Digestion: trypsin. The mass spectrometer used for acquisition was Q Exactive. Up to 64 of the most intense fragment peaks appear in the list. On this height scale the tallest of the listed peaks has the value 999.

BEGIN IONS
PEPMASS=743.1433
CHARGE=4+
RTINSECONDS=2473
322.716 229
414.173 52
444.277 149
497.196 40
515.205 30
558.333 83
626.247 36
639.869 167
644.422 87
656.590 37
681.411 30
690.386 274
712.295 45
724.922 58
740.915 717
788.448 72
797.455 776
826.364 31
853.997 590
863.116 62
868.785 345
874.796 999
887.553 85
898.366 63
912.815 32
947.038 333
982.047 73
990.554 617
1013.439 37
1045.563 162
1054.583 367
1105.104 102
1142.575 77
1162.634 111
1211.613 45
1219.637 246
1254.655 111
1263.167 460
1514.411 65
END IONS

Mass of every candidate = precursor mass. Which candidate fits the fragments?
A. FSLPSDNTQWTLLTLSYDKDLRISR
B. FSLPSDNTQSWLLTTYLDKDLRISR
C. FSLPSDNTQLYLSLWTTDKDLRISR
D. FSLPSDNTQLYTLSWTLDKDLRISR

B; FSLPSDNTQSWLLTTYLDKDLRISR. Matched b and y fragment ions: 10 for A, 17 for B, 10 for C and 11 for D.

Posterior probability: 99%
Annotated peaks: 322.716 [y5^2], 444.277 [y7^2], 558.333 [y9^2], 639.869 [y10^2], 644.422 [y5], 690.386 [y11^2], 740.915 [y12^2], 788.448 [y13-H2O^2], 797.455 [y13^2], 853.997 [y14^2], 874.796 [y22^3], 887.553 [y7], 947.038 [y15^2], 982.047 [y16-NH3^2], 990.554 [y16^2], 1054.583 [y17^2], 1105.104 [y18^2], 1211.613 [b21-NH3^2], 1219.637 [y20^2], 1254.655 [y21-NH3^2], 1263.167 [y21^2]